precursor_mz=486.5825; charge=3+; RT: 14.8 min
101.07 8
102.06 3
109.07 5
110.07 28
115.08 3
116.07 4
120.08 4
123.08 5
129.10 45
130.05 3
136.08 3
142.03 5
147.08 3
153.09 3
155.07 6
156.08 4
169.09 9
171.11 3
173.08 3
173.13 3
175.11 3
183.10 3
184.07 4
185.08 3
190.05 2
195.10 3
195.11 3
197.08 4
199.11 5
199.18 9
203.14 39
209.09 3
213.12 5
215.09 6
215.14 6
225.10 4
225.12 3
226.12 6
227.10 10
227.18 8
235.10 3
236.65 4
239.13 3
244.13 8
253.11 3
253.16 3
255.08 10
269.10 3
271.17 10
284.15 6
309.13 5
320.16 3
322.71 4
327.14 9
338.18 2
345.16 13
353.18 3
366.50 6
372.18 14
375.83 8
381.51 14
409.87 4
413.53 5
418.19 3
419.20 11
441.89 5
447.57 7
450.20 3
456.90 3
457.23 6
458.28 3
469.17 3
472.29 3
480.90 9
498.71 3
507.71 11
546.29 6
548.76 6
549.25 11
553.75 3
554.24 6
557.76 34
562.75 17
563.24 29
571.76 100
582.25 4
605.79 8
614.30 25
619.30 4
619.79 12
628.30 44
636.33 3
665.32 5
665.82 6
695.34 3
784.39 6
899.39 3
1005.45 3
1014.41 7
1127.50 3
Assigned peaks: 101.07 (imm. Q) | 102.06 (imm. E) | 110.07 (imm. H) | 203.14 (y2+) | 226.12 (b2-H2O+) | 227.10 (b2-NH3+) | 244.13 (b2+) | 338.18 (int SHL) | 418.19 (b4+) | 469.17 (int DESH) | 480.90 (precursor-NH3+++) | 546.29 (b5+) | 562.75 (b10-H2O++) | 563.24 (b10-NH3++) | 571.76 (b10++) | 619.30 (b11-H2O++) | 619.79 (b11-NH3++) | 628.30 (b11++) | 665.32 (y12++) | 665.82 (y12++ isotope) | 784.39 (y7+) | 1005.45 (b9+)
ID: KDSSKQDESHLLA (confident)
Molecular formula: C60H100N18O24 | Calculated mass: 1456.7158 Da | Precursor error: +6.8 ppm | Cleavages seen: 8 of 12 | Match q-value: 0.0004 | Observed mass: 1456.726 Da | Order not fixed by the main ion series: D7-S9, L12-A13

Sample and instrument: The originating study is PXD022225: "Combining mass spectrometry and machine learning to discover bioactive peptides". This sample is of Mus musculus origin. Recorded for this sample: material: brain; strain: C57BL/KS; genotype: Lepr db/+; health: lean control; time: age 15 weeks. The peptides were not produced by a protease digestion step. For these spectra the fragmentation method was HCD.